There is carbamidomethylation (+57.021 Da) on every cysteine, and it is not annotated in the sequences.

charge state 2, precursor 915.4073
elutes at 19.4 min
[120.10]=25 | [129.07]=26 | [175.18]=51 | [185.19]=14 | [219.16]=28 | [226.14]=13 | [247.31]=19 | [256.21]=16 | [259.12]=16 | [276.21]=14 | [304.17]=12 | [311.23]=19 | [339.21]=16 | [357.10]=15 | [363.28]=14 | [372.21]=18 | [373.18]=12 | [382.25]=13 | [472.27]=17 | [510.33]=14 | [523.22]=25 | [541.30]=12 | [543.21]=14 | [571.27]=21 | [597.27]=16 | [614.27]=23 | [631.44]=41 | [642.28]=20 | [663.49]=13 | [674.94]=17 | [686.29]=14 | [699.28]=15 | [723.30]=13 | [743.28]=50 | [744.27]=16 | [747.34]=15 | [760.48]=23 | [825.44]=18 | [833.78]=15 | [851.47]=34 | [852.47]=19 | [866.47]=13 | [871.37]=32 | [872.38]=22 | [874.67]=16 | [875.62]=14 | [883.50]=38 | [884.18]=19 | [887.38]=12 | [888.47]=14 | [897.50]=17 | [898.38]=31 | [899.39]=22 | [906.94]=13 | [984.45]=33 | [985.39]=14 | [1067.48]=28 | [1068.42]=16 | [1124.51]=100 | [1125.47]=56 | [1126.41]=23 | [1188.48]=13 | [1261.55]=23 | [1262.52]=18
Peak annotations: 175.18 = y1; 743.28 = y6; 984.45 = y8; 871.37 = y7; 219.16 = a2; 120.10 = imm(F); 523.22 = y4; 614.27 = a6; 872.38 = y7+i; 642.28 = b6; 744.27 = y6+i; 259.12 = y2-NH3; 699.28 = b7; 363.28 = y3; 686.29 = y5; 985.39 = y8+i; 276.21 = a3 or y2; 663.49 = y11²⁺; 1188.48 = y10; 304.17 = b3
Match: VFGNSHGM[+15.9949]LQGYCSTR
Confidence: high, 99%
PTMs: oxidation on M8; Formula: C76H116N24O25S2; Monoisotopic mass: 1828.7985 Da; Mass error: +0.9 ppm; Matched intensity: 32%; Bonds covered: 11 of 15; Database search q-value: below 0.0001; Neutral mass: 1828.800 Da

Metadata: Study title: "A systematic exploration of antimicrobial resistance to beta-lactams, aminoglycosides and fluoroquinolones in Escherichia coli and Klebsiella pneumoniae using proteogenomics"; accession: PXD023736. The biological source of the sample is Escherichia coli. Recorded for this sample: material: cell pellet; medium: Mueller-Hinton II broth; time: overnight culture. The digest was prepared with trypsin. Instrument and fragmentation method: Orbitrap Fusion Lumos, HCD. Expect fragment mass errors of up to 0.5 m/z.